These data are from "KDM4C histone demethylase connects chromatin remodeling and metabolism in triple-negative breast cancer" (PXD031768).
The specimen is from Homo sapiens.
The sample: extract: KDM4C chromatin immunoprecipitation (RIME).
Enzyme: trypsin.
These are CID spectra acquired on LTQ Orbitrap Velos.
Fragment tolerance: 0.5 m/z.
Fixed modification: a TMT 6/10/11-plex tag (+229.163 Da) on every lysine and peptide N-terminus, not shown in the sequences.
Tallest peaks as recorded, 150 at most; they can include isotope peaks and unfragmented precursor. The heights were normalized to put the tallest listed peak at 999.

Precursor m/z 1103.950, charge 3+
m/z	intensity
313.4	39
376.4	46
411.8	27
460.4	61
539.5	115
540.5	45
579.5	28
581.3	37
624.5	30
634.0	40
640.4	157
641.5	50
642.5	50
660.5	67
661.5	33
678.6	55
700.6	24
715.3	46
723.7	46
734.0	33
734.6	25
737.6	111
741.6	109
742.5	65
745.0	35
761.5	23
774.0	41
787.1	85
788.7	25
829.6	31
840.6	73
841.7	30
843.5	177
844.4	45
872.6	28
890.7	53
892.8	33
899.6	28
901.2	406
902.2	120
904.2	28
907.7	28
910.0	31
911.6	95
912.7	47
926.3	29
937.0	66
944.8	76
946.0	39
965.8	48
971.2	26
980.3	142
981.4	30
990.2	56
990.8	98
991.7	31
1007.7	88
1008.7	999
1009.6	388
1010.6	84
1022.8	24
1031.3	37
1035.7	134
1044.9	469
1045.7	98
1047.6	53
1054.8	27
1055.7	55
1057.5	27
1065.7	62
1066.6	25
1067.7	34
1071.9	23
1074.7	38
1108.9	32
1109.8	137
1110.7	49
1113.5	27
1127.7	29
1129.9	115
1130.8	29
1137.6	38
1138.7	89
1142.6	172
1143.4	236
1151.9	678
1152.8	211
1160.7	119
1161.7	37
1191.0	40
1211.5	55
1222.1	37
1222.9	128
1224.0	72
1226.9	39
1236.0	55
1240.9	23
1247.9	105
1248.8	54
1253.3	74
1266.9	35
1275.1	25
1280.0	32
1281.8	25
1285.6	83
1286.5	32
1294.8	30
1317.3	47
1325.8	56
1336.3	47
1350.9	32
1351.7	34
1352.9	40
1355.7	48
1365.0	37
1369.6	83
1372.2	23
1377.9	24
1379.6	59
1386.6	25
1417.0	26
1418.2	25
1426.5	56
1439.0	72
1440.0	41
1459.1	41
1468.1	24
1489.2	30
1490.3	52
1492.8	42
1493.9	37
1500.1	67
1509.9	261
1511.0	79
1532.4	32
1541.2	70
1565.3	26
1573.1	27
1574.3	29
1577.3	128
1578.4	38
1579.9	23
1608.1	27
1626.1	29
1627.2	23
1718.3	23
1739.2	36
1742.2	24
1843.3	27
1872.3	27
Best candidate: T(-h2o)FTVTEKPEVIDASELTPAVTTYK
Confidence in the match: 0.40
Could also be: TFT(-h2o)VTEKPEVIDASELTPAVTTYK - 0.30; TFTVT(-h2o)EKPEVIDASELTPAVTTYK - 0.05; TFTVTE(-h2o)KPEVIDASELTPAVTTYK - 0.05
Protein match: Immunoglobulin G-binding protein G (spg, P06654); Protein's organism: Streptococcus sp.
Peak labels for the first candidate: 313.4: b(1), 376.4: y(1), 460.4: b(2), 539.5: y(2), 540.5: y(2) isotope, 640.4: y(3), 641.5: y(3) isotope, 642.5: b(4)-18, 660.5: b(4), 661.5: b(4) isotope, 737.6: b(9)^2+, 741.6: y(4), 742.5: y(4) isotope, 761.5: b(5), 787.1: b(10)^2+, 840.6: y(5), 841.7: y(5) isotope, 843.5: b(11)^2+, 872.6: b(6)-18, 890.7: b(6), 901.2: b(12)^2+, 911.6: y(6), 912.7: y(6) isotope, 980.3: b(14)^2+, 990.8: y(7)-18, 1008.7: y(7), 1009.6: y(7) isotope, 1035.7: b(15)-18^2+, 1044.9: b(15)^2+, 1109.8: y(8), 1110.7: y(8) isotope, 1151.9: b(17)^2+, 1222.9: y(9), 1224.0: y(9) isotope, 1247.9: b(7), 1248.8: b(7) isotope, 1285.6: b(20)^2+, 1439.0: y(11), 1440.0: y(11) isotope, 1509.9: y(12), 1511.0: y(12) isotope